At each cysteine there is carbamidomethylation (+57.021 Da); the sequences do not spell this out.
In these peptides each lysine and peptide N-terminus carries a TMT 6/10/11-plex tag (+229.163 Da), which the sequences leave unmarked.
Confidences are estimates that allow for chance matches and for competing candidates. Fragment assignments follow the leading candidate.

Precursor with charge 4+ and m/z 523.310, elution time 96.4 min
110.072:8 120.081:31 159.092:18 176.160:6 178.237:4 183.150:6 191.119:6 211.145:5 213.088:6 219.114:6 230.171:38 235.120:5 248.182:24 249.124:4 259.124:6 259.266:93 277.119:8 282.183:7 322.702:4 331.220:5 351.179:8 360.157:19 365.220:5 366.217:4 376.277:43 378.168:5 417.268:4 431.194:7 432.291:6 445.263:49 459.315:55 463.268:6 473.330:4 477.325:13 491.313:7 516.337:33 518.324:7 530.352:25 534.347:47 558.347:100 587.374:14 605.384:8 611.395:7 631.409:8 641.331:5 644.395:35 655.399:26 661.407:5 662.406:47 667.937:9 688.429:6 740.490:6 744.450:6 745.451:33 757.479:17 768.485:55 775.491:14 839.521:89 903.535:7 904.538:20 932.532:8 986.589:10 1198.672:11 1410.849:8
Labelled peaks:
  120.081 Imm-F
  183.150 internal LP-CO
  191.119 internal AF-CO
  211.145 internal LP
  219.114 internal AF
  230.171 tag ion
  249.124 internal FE-CO
  277.119 internal FE
  282.183 internal PLA
  322.702 y5-H2O²⁺
  331.220 b1
  360.157 internal FET-H2O
  376.277 y1
  378.168 internal FET
  417.268 a2
  445.263 b2
  459.315 y2-H2O
  477.325 y2
  516.337 y3-H2O
  530.352 a3
  534.347 y3
  558.347 b3
  587.374 y4-H2O
  605.384 y4
  644.395 y5-H2O
  655.399 b4
  662.406 y5
  740.490 a5
  757.479 y6-H2O
  768.485 b5
  775.491 y6
  839.521 b6
  986.589 b7
  1198.672 b9-H2O
Plausible peptides:
#1 TNLPLAFETVIGAGTK	99%
PTMs: only the fixed ones | Calculated mass: 2089.2189 Da | Explained intensity: 71% | Protein match: Uncharacterized protein YfkD (yfkD, O34579) | Residues: 174-189 | Organism: Bacillus subtilis | Precursor neutral mass: 2089.211 Da | Order not fixed by the main ion series: E8-V10

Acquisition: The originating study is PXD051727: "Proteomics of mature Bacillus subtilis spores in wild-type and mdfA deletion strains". Sample species: Bacillus subtilis PY79. The enzyme used for digestion was trypsin. Source instrument: Orbitrap Fusion.